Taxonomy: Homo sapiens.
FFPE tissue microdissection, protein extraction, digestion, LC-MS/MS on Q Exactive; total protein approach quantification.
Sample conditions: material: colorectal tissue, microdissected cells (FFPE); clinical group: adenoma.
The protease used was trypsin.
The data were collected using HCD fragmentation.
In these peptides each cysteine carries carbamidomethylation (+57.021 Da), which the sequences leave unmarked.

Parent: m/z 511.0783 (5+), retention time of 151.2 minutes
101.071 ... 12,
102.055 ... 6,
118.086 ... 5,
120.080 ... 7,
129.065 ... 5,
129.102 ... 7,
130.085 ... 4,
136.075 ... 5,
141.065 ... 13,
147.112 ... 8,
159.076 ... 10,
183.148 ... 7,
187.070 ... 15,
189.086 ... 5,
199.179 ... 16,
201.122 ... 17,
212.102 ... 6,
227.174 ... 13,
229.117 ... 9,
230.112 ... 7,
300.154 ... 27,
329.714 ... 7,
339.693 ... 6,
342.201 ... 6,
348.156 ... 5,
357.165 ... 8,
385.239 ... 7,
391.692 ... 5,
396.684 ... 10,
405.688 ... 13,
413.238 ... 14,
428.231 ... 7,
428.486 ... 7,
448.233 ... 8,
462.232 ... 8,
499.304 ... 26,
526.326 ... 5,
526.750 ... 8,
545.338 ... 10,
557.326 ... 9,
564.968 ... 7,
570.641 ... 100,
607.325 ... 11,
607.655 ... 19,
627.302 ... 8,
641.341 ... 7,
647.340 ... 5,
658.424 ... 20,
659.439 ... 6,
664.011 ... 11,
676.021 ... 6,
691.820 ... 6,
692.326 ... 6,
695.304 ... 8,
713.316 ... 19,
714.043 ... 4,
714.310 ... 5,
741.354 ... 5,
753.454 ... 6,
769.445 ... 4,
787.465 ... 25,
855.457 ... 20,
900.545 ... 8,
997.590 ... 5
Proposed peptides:
1. ADLLLSTQPGREEGSPLELERLK, probability 99%
Mods: none
Calculated mass: 2550.3653 Da
Error: -4.0 ppm
Explained intensity: 61%
Source protein: Amino acid transporter heavy chain SLC3A2 (SLC3A2, P08195)
Location: 593-615
Organism: Homo sapiens
Precursor neutral mass: 2550.355 Da
Residues the ladder does not order: A1-D2, S6-Q8, P9-E12, E13-S15, E20-L22
Annotation: 101.071 (imm(Q)) | 102.055 (imm(E)) | 129.102 (y_1-H2O) | 130.085 (y_1-NH3) | 147.112 (y_1) | 159.076 (a_2) | 187.070 (b_2) | 189.086 (internal ST) | 199.179 (internal LL-CO) | 201.122 (internal LS) | 212.102 (internal TQ-H2O) | 227.174 (internal LL) | 229.117 (internal DL) | 230.112 (internal TQ) | 300.154 (b_3) | 329.714 (y_5++) | 342.201 (internal DLL) | 413.238 (b_4) | 499.304 (y_8++) | 526.326 (b_5) | 545.338 (y_4) | 570.641 (y_15+++) | 641.341 (b_12++) | 658.424 (y_5) | 676.021 (y_18+++) | 787.465 (y_6) | 855.457 (y_15++) | 900.545 (y_7) | 997.590 (y_8)